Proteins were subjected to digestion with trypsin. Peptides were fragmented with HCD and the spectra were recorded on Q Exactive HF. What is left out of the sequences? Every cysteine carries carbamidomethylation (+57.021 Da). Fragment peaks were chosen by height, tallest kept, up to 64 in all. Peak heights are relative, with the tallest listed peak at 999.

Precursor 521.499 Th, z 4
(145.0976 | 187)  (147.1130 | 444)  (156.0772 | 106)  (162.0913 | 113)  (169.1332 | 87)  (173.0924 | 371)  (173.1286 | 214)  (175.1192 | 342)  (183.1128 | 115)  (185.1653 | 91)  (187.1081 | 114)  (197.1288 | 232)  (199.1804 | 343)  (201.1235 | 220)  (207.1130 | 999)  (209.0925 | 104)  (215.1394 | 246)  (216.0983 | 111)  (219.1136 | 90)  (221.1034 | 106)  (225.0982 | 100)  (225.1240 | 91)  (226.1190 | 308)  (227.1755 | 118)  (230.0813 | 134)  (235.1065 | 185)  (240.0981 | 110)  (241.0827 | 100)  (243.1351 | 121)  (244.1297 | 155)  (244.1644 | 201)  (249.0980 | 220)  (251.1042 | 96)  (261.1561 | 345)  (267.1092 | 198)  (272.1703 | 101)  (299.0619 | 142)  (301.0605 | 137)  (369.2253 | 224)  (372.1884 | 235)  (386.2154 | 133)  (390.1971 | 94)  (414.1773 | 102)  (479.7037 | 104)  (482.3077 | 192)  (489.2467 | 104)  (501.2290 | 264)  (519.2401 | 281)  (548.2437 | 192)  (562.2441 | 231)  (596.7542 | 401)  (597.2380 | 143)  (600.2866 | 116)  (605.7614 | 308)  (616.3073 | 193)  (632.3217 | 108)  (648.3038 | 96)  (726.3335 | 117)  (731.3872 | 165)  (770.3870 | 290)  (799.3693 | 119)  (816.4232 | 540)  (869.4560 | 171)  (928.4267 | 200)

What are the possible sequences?
SFEHLEQDHSIQIEENK (confidence 99%)

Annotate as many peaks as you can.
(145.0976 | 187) [?]  (147.1130 | 444) [y1]  (156.0772 | 106) [?]  (162.0913 | 113) [?]  (169.1332 | 87) [?]  (173.0924 | 371) [?]  (173.1286 | 214) [?]  (175.1192 | 342) [?]  (183.1128 | 115) [?]  (185.1653 | 91) [?]  (187.1081 | 114) [?]  (197.1288 | 232) [?]  (199.1804 | 343) [?]  (201.1235 | 220) [?]  (207.1130 | 999) [a2]  (209.0925 | 104) [?]  (215.1394 | 246) [?]  (216.0983 | 111) [?]  (219.1136 | 90) [?]  (221.1034 | 106) [?]  (225.0982 | 100) [?]  (225.1240 | 91) [?]  (226.1190 | 308) [?]  (227.1755 | 118) [?]  (230.0813 | 134) [?]  (235.1065 | 185) [b2]  (240.0981 | 110) [?]  (241.0827 | 100) [?]  (243.1351 | 121) [?]  (244.1297 | 155) [y2-17]  (244.1644 | 201) [?]  (249.0980 | 220) [?]  (251.1042 | 96) [b4^2+]  (261.1561 | 345) [y2]  (267.1092 | 198) [?]  (272.1703 | 101) [?]  (299.0619 | 142) [?]  (301.0605 | 137) [?]  (369.2253 | 224) [?]  (372.1884 | 235) [y3-18]  (386.2154 | 133) [?]  (390.1971 | 94) [y3]  (414.1773 | 102) [internal FEH]  (479.7037 | 104) [?]  (482.3077 | 192) [?]  (489.2467 | 104) [?]  (501.2290 | 264) [y4-18]  (519.2401 | 281) [y4]  (548.2437 | 192) [?]  (562.2441 | 231) [b9^2+]  (596.7542 | 401) [b10-18^2+]  (597.2380 | 143) [b10-17^2+]  (600.2866 | 116) [?]  (605.7614 | 308) [b10^2+]  (616.3073 | 193) [?]  (632.3217 | 108) [y5]  (648.3038 | 96) [?]  (726.3335 | 117) [b12^2+]  (731.3872 | 165) [?]  (770.3870 | 290) [?]  (799.3693 | 119) [?]  (816.4232 | 540) [?]  (869.4560 | 171) [?]  (928.4267 | 200) [?]

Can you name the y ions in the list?
y1, y2, y3, y4 and y5.